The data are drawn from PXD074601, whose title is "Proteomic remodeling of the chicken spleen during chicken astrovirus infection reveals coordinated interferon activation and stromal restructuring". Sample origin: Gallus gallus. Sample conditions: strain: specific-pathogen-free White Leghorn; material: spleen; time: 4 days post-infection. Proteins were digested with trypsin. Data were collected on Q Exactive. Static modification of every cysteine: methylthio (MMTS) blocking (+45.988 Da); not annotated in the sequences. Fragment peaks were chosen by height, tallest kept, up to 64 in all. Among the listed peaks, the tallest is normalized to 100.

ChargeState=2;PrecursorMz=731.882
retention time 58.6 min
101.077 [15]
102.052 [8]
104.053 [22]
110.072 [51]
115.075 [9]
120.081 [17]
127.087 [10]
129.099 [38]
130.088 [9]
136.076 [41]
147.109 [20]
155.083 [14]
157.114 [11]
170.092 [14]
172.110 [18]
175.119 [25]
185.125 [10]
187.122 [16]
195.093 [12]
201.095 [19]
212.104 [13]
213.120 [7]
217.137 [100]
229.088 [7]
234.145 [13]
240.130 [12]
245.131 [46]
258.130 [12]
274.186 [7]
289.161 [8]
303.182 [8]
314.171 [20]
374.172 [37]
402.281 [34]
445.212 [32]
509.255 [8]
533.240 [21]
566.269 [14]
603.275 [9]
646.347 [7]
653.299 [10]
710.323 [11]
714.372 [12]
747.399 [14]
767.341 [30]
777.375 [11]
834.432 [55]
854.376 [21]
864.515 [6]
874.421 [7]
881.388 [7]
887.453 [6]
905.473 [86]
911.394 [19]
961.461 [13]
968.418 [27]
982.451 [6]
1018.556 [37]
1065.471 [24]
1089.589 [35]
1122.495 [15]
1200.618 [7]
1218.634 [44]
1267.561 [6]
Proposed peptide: MIEALASTEDVRK
Estimated confidence: almost certain
Not ruled out: none
Theoretical neutral mass: 1461.7497 Da
Backbone bonds with an ion: 8 of 12
Taxon: Gallus gallus
Order not fixed by the main ion series: M1-I2, E9-D10, V11-K13
Labelled peaks:
- imm. M, 104.053
- y1-NH3, 130.088
- a2, 217.137
- b2, 245.131
- int(IEA), 314.171
- b3, 374.172
- y3, 402.281
- b4, 445.212
- y5, 646.347
- y6, 747.399
- y7, 834.432
- y8-H2O, 887.453
- y8, 905.473
- y9, 1018.556
- y10, 1089.589
- y11-H2O, 1200.618
- y11, 1218.634
Probable co-eluting peptide: NMGGPYGGGNYGPGGSGGSGGYGGR, 3+, precursor 730.64. Ions: y1 175.119, y3 289.161, y6 566.269, y7 653.299, y8 710.323, y9 767.341, y10 854.376, y11 911.394, y12 968.418, y13 1065.471, y14 1122.495